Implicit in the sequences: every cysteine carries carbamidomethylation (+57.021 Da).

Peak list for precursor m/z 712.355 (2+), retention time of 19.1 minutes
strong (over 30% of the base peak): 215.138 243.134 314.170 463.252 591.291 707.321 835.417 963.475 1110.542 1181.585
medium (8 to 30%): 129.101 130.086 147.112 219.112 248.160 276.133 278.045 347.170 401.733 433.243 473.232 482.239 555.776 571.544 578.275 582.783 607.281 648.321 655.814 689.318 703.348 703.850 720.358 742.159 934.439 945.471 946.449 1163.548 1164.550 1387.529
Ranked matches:
1. LEAFQKEDSQTK 0.99
Elemental formula: C61H98N16O23
Calculated mass: 1422.6991 Da
Explained intensity: 89%
Bond coverage: 10 of 11
Observed mass: 1422.695 Da
Order not fixed by the main ion series: S9-Q10
Peak annotations:
y(1)-H2O 129.101
y(1)-NH3 130.086
y(1) 147.112
a(2) 215.138
int AF 219.112
b(2) 243.134
y(2) 248.160
int FQ 276.133
b(3) 314.170
int AFQ 347.170
y(4) 463.252
y(8)-H2O++ 473.232
y(8)++ 482.239
y(9)++ 555.776
y(5) 578.275
y(10)-NH3++ 582.783
y(10)++ 591.291
y(11)++ 655.814
y(6)-H2O 689.318
precursor-H2O++ 703.348
precursor-NH3++ 703.850
y(6) 707.321
y(7) 835.417
y(8)-H2O 945.471
y(8)-NH3 946.449
y(8) 963.475
y(9) 1110.542
y(10)-NH3 1164.550
y(10) 1181.585

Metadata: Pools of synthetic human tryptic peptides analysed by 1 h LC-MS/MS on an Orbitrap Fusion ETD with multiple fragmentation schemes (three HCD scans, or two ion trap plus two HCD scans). Fragmentation method: HCD. Source: synthetic peptides.